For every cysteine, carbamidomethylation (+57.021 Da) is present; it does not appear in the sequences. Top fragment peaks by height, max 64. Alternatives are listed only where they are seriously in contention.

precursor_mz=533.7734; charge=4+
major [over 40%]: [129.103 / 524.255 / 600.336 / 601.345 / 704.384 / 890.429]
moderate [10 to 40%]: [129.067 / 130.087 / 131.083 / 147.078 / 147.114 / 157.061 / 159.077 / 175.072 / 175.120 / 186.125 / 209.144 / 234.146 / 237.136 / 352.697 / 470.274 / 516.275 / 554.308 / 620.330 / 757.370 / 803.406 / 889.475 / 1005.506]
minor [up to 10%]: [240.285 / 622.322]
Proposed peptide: ASADKFHHMFAGKPHHVSK
Confidence: strong, 90%
Mods: none
Molecular formula: C96H142N30O24S
Cleavages seen: 7 of 18
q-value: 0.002
Observed mass: 2131.064 Da
Identified fragments: 129.103 y1-H2O, 130.087 y1-NH3, 131.083 a2, 147.114 y1, 159.077 b2, 234.146 y2, 352.697 y6^2, 470.274 y4, 554.308 y10^2, 704.384 y6, 757.370 b7

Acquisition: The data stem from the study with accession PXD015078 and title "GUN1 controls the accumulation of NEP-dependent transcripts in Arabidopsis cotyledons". The sample analysed here came from Arabidopsis thaliana. The sample: strain: Col-0; genotype: wild type; material: seedlings (cotyledons); treatment: lincomycin; time: 6 days after sowing; extract: soluble protein fraction. Digestion: trypsin. Instrument: Q Exactive.